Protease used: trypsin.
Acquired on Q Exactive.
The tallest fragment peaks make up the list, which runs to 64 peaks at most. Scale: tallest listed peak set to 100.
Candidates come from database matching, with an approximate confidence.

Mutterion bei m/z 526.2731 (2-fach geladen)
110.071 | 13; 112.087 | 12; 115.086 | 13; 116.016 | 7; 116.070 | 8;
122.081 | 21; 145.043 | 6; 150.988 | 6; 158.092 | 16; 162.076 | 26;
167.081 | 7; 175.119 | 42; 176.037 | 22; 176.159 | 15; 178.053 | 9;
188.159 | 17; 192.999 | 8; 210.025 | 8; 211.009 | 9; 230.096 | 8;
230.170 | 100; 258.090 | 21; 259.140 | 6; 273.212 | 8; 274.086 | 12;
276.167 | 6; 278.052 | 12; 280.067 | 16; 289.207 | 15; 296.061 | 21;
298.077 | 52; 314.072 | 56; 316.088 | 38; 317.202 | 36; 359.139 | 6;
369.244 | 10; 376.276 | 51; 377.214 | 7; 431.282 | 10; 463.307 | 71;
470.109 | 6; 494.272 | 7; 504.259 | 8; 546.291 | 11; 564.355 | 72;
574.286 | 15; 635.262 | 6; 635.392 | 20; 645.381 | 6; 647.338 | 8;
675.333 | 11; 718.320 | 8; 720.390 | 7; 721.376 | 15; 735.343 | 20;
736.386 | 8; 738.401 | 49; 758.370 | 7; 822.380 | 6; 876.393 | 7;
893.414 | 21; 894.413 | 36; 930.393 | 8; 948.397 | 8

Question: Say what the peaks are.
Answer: 112.087: immonium R-NH3 | 158.092: y1-NH3 | 175.119: y1 | 230.170: cleaved tag | 259.140: y2-NH3 | 276.167: y2 | 289.207: a1 | 317.202: b1 | 377.214: y3 | 546.291: a3 | 574.286: b3 | 647.338: a4 | 675.333: b4 | 718.320: y6-NH3 | 735.343: y6 | 758.370: b5-H2O

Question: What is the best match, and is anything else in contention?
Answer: (+229.16)-SPC(+57.02)TTTR
Reliability: 99%
Not ruled out: -